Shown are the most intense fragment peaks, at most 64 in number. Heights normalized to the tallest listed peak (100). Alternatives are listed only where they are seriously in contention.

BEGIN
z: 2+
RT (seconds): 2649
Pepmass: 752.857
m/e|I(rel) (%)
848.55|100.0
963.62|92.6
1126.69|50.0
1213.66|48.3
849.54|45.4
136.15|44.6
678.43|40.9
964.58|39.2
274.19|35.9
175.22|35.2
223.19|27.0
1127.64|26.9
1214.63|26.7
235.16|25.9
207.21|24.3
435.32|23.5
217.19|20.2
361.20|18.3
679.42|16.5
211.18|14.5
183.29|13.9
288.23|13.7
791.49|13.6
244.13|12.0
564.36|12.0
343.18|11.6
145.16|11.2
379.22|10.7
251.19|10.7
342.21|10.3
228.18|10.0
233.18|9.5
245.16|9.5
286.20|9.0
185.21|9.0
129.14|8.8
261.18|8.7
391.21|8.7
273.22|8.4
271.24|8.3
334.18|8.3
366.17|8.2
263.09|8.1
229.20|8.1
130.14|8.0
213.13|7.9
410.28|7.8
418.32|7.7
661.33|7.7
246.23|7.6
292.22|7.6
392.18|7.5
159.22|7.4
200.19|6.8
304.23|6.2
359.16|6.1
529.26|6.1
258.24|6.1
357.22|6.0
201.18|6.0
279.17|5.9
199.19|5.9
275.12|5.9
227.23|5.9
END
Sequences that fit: {"GSFSYDGINEFLR": "high, 99%"}
Theoretical neutral mass: 1503.6994 Da; Share of listed intensity explained: 65%; Protein: protein disulfide-isomerase (412526, A0A7M7R900); Protein positions: 363-375; Species: Apis mellifera
Identified fragments:
ion	m/z
y1	175.22
y2	288.23
y3	435.32
y4	564.36
y5	678.43
y6	791.49
y7	848.55
y8	963.62
y9	1126.69
y10	1213.66
b2	145.16
b3	292.22
b4	379.22
y2-NH3	271.24
y3-NH3	418.32
y5-NH3	661.33
b3-H2O	274.19
b4-H2O	361.20
immonium Y	136.15
y5 M+1	679.42
y7 M+1	849.54
y8 M+1	964.58
y9 M+1	1127.64
y10 M+1	1214.63

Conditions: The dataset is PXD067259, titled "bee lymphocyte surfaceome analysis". The material is from Apis mellifera. The sample: material: hemocytes; extract: cell-surface tryptic shaving peptides. Proteins were digested with trypsin. Note that the data were acquired on Orbitrap Exploris 240 with HCD fragmentation. Fragment tolerance: 0.5 m/z.